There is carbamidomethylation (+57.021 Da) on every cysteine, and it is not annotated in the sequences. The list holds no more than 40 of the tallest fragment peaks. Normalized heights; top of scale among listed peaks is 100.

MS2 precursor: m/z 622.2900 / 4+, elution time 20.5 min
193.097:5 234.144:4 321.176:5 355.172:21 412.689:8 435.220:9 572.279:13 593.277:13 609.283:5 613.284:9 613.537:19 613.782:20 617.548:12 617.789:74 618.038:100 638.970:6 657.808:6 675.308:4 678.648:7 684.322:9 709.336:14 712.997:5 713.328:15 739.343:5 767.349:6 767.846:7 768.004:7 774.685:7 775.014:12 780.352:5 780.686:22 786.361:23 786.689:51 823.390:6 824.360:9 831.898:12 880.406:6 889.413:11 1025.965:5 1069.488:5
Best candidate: KGYSPTHREEEYGKN[Deamidated]HHNSSK, very strong, 99%
Modifications: deamidation on N15; Theoretical neutral mass: 2485.1371 Da; Precursor mass error: -2.5 ppm; Protein match: Filaggrin (FLG, P20930); Location: 162-182; Neutral mass: 2485.131 Da; Stretches of unproven order: G2-Y3, P5-R8
Explained peaks:
193.097 5 ?
234.144 4 y2
321.176 5 y3
355.172 21 y6++
412.689 8 y7++
435.220 9 y4
572.279 13 y5
593.277 13 b10++
609.283 5 ?
613.284 9 ?
613.537 19 ?
613.782 20 ?
617.548 12 ?
617.789 74 precursor-H2O++++
618.038 100 precursor-NH3++++
638.970 6 b16+++
657.808 6 b11++
675.308 4 ?
678.648 7 ?
684.322 9 y17+++
709.336 14 y6
712.997 5 ?
713.328 15 y18+++
739.343 5 b12++
767.349 6 ?
767.846 7 b13++
768.004 7 ?
774.685 7 ?
775.014 12 ?
780.352 5 y13++
780.686 22 b20+++
786.361 23 ?
786.689 51 y20+++
823.390 6 b14-NH3++
824.360 9 y7
831.898 12 b14++
880.406 6 b15-H2O++
889.413 11 b15++
1025.965 5 y17++
1069.488 5 y18++

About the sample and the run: The sample originates from Homo sapiens. Recorded for this sample: material: exosomes (extracellular vesicles) from AML blasts; clinical group: acute myeloid leukemia; method: LC-MS/MS, Q Exactive. Digestion: trypsin. The fragments were produced by HCD.